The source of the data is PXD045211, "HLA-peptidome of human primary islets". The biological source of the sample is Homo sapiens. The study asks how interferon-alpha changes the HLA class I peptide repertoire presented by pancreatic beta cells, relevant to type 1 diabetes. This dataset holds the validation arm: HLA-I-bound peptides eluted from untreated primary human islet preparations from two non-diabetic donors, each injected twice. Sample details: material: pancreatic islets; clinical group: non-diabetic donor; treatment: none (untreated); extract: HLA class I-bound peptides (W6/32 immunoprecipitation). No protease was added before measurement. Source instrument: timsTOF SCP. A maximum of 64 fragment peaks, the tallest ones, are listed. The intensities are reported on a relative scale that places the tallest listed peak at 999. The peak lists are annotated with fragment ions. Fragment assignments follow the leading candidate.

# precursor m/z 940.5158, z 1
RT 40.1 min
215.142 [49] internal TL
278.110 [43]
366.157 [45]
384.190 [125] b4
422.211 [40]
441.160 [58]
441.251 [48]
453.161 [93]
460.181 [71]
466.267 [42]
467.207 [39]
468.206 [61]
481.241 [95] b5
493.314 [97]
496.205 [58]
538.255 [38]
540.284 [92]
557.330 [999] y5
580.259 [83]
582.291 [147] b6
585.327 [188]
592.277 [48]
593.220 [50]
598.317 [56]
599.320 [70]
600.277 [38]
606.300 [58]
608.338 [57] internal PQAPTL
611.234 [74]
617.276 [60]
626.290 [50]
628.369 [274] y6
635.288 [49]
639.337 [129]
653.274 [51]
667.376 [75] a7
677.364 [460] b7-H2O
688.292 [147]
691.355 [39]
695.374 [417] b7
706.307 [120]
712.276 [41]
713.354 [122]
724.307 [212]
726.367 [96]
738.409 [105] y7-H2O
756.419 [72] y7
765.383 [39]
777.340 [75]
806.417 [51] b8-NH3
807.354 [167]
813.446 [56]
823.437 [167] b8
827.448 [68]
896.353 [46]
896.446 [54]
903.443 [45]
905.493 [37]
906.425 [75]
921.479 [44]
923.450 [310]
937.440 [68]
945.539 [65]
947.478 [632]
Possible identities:
#1 SPQAPTLQV: secure
Mods: none
Molecular formula: C41H69N11O14
Precursor mass error: +6.4 ppm
Intensity explained: 41%
Backbone bonds with an ion: 7 of 8
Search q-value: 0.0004
Protein: Sterol regulatory element-binding protein 2 (SREBF2, Q12772)
Taxon: Homo sapiens
Precursor neutral mass: 939.509 Da
Stretches of unproven order: S1-P2